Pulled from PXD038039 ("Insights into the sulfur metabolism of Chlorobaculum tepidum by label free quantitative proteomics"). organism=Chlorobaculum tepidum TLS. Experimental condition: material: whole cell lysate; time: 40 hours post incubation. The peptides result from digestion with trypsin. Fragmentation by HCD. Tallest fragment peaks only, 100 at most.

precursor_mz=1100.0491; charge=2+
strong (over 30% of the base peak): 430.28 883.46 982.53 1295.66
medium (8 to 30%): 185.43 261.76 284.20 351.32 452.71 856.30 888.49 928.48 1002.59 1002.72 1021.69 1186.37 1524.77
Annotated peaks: b3 284.20 | y4 430.28 | y9 883.46 | y10 982.53 | y13 1295.66 | y15 1524.77
Peptide candidates:
1. GILFEDTQPTDVPSGPDGVVR (0.90)
Calculated monoisotopic mass: 2198.0855 Da | Mass error: -0.9 ppm | Explained intensity: 74% | Bonds covered: 6 of 20 | Source protein: Glucokinase, putative (CT2007, Q8KAZ1) | Location: 25-45 | Species: Chlorobaculum tepidum